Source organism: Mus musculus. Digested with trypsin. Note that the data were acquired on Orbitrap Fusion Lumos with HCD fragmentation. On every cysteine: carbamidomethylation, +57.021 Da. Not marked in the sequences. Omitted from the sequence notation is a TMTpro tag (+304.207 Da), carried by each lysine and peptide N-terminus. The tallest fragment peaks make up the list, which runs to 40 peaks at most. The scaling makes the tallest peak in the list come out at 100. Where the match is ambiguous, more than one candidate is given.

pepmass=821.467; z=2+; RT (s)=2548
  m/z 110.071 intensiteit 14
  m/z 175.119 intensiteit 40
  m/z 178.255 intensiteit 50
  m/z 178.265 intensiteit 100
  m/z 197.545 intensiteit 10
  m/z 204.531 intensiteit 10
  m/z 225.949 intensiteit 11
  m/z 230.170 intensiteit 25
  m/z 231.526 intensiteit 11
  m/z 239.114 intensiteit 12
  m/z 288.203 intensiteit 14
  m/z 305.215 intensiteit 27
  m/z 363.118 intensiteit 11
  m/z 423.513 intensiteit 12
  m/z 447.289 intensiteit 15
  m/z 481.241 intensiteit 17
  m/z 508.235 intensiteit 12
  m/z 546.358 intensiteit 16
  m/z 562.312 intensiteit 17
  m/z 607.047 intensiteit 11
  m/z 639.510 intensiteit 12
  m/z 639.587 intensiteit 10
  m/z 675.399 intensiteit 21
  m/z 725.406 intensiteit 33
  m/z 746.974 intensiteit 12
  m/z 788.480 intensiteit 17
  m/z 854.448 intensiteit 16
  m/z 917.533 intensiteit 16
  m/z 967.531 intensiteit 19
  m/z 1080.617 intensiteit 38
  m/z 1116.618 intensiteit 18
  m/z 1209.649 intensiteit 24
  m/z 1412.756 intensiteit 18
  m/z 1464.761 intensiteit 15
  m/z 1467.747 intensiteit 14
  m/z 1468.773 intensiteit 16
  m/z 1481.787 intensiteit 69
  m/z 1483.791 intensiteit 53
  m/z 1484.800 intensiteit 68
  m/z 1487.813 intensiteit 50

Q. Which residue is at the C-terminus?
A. Arginine, symbol R.

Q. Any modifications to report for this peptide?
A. Modifications to report: none.

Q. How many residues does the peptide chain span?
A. 11 residues.

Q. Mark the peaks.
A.
ion	m/z
y1	175.119
y2	288.203
y6	725.406
y7	854.448
y8	967.531
y9	1080.617
y10	1209.649
b2	562.312
b3	675.399
b4	788.480
b5	917.533
b7	1116.618
imm(H)	110.071
whole tag	305.215

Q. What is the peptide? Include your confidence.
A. QELLEAQTHIR, 99%

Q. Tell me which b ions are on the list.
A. b2, b3, b4, b5 and b7.

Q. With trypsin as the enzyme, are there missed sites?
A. No.

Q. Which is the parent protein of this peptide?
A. Dehydrogenase/reductase SDR family member 11 (Dhrs11, Q3U0B3), residues 182 to 192.